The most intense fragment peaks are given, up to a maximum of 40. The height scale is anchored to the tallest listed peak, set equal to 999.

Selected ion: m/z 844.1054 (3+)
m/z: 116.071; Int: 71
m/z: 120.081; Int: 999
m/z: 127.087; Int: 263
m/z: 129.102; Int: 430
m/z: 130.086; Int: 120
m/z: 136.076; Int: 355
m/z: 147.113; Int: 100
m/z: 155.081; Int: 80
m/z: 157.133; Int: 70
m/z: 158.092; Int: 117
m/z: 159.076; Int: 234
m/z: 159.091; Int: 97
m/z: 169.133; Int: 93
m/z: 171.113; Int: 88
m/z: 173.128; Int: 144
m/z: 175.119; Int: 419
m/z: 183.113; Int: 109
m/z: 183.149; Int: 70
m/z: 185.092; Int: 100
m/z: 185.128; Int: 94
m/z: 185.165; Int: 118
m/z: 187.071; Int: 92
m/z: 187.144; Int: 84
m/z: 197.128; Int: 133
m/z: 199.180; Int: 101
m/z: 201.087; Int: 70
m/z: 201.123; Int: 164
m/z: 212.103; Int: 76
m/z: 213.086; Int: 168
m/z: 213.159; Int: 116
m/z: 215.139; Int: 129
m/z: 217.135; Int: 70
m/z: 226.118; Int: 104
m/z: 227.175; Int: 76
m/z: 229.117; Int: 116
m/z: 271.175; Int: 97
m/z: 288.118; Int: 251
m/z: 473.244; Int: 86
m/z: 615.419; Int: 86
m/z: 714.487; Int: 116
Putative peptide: TGEVPDPTTTDNAEFQLVLTIIR
Reliability: possible
Neutral mass: 2529.294 Da
Annotation:
- 120.081: immonium F
- 158.092: y1-NH3
- 159.076: b2
- 175.119: y1
- 271.175: y2-NH3
- 288.118: b3
- 615.419: y5
- 714.487: y6

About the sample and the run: Protein cleavage by trypsin. The technique used to fragment the peptides was HCD.